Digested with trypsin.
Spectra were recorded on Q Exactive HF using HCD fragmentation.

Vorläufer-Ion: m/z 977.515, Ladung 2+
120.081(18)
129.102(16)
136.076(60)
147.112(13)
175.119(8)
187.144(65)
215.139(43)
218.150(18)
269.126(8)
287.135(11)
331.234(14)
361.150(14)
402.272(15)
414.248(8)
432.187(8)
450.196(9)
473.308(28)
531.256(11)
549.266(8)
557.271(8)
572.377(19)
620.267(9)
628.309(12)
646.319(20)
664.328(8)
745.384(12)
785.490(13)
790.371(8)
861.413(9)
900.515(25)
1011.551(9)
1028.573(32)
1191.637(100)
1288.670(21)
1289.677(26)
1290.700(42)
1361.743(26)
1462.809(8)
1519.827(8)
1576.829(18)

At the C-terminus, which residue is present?
K, that is, lysine.

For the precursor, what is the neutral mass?
Neutral mass: 1953.015 Da; formula: (m/z − 1.00728) × 2.

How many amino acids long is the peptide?
Residue count: 19.

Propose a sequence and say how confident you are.
TLYGGTAVYQDNVVAALAK
Reliability: 99%
Competing matches: none

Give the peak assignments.
1191.637  y11
187.144  a2
136.076  Y immonium
215.139  b2
1290.700  y12
1028.573  y10
473.308  y5
1361.743  y13
900.515  y9
646.319  b7-H2O
572.377  y6
1576.829  y16
218.150  y2
129.102  y1-H2O
402.272  y4
331.234  y3
147.112  y1
785.490  y8
745.384  b8-H2O
287.135  int(GGTA)
1011.551  y10-NH3
664.328  b7

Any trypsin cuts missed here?
There are none.

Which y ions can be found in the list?
y1, y2, y3, y4, y5, y6, y8, y9, y10, y11, y12, y13 and y16.